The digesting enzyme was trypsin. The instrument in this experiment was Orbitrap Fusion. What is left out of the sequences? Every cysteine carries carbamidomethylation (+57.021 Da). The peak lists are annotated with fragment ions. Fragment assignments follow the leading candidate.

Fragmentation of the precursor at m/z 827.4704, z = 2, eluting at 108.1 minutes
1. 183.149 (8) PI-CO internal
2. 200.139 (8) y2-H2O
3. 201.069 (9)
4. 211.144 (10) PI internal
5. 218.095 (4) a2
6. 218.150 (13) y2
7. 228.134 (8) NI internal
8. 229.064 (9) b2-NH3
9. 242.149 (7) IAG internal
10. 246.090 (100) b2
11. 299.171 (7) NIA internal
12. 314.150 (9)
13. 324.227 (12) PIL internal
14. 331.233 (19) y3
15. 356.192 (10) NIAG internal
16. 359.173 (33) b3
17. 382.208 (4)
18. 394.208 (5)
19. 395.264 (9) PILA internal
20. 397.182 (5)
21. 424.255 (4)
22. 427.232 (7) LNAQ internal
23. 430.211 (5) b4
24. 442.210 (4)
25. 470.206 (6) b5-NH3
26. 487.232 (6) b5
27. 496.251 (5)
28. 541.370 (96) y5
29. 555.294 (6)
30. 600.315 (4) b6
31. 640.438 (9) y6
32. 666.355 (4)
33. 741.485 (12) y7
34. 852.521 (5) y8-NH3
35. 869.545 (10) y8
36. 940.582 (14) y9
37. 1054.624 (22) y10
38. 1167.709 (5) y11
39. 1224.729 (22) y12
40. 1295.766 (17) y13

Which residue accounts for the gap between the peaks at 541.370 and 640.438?
gap=99.068; residue=valine (V); residue mass=99.068

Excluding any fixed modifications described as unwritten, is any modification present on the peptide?
None to report.

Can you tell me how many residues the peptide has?
Peptide length = 16 residues.

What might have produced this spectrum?
MNIAGLNAQTVPILAK 99%

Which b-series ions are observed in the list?
b2, b3, b4, b5 and b6.

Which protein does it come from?
Aromatic amino acid aminotransferase (tyrB, Q5LM44, Ruegeria pomeroyi), residues 372 to 387.

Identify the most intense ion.
The peak at m/z 246.090 is the ion b2, which here means the first 2 residues (MN), charge 1+.